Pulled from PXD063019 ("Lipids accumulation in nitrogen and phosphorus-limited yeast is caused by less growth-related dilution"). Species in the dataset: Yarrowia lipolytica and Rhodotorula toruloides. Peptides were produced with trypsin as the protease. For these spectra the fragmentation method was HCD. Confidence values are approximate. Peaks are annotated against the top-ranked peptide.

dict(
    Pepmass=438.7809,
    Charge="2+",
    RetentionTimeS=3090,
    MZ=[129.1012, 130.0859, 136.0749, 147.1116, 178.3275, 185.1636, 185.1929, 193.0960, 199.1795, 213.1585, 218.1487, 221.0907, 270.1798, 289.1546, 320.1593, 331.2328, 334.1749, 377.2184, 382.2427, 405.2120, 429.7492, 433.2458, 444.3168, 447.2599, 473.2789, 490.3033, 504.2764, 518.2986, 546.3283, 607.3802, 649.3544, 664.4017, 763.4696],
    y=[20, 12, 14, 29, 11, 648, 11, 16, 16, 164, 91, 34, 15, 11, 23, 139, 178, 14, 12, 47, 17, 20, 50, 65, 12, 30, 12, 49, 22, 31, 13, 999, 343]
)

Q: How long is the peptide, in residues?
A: Residue count: 8.

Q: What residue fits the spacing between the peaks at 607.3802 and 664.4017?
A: The distance between the peaks is 57.0215, which fits the residue mass of glycine (G), 57.0215.

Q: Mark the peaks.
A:
147.1116 y1+
218.1487 y2+
331.2328 y3+
444.3168 y4+
607.3802 y5+
664.4017 y6+
763.4696 y7+
382.2427 y7++
213.1585 b2+
270.1798 b3+
433.2458 b4+
546.3283 b5+
129.1012 y1-H2O+
130.0859 y1-NH3+
185.1636 a2+
193.0960 GY-CO internal
221.0907 GY internal
320.1593 VGY internal
334.1749 GYI internal
447.2599 GYIL internal
136.0749 imm Y

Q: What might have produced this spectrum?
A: IVGYILAK, probability 99%

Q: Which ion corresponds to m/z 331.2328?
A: At m/z 331.2328 the ion is y3+, which denotes the last 3 residues (LAK), charge 1+.

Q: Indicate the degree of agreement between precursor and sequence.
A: The expected m/z is 438.7813, making the error -0.9 ppm.

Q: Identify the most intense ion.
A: Peak m/z 664.4017 -> y6+: the last 6 residues (GYILAK), charge 1+.

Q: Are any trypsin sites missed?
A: No missed cleavages.